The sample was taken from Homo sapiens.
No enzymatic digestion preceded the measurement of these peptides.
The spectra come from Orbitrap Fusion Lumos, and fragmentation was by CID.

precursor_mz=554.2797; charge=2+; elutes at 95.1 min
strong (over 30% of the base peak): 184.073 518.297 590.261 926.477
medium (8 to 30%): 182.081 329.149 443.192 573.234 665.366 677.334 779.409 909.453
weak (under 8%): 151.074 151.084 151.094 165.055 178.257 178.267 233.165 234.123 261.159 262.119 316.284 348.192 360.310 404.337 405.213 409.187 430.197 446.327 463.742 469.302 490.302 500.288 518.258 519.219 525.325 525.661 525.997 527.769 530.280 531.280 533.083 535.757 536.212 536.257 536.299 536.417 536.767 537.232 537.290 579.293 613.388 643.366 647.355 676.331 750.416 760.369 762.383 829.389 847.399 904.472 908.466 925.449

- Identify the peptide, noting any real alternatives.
  FISGLFNFY
P(correct): 0.99
Other contenders: none

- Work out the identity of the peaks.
  y1 182.081; y2 329.149; y3 443.192; y4 590.261; y6 760.369; y7 847.399; b2 261.159; b3 348.192; b4 405.213; b5 518.297; b6 665.366; b7 779.409; b8 926.477; y4-17 573.234; y7-18 829.389; b5-18 500.288; b6-18 647.355; b7-17 762.383; b8-18 908.466; b8-17 909.453; a2 233.165; a5 490.302; int. FN-28 234.123; int. FN 262.119; int. FNF 409.187

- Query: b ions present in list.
  b2, b3, b4, b5, b6, b7 and b8.

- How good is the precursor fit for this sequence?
  By calculation the m/z is 554.2791, which means an error of +1.1 ppm.

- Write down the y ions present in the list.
  y1, y2, y3, y4, y6 and y7.